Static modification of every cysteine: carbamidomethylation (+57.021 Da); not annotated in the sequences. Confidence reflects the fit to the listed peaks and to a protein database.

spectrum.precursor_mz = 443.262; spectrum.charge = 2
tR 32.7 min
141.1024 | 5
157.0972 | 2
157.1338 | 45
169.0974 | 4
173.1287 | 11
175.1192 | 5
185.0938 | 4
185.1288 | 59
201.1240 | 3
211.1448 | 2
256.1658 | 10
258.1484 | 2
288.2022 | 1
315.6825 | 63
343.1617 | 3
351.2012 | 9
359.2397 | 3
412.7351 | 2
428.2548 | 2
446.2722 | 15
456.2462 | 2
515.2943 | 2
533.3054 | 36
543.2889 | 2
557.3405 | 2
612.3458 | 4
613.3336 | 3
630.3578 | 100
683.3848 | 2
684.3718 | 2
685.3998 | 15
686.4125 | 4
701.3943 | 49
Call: ALAPSSAIR (0.99)
Elemental formula: C38H68N12O12 | Calculated mass: 884.5080 Da | Protein: Kinesin-like protein KIF2B (KIF2B, Q8N4N8) | Measured neutral mass: 884.509 Da | Order not fixed by the main ion series: A1-L2
Ion assignments: 141.1024 [AP-CO internal], 157.0972 [PS-CO internal], 157.1338 [a2], 169.0974 [AP internal], 175.1192 [y1], 185.0938 [PS internal], 185.1288 [b2], 256.1658 [b3], 258.1484 [y5-H2O++], 288.2022 [y2], 315.6825 [y6++], 343.1617 [APSS internal], 351.2012 [y7++], 359.2397 [y3], 446.2722 [y4], 456.2462 [PSSAI internal], 515.2943 [y5-H2O], 533.3054 [y5], 612.3458 [y6-H2O], 613.3336 [y6-NH3], 630.3578 [y6], 683.3848 [y7-H2O], 684.3718 [y7-NH3], 701.3943 [y7]

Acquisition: The sample was prepared from Homo sapiens. The data were collected using HCD fragmentation.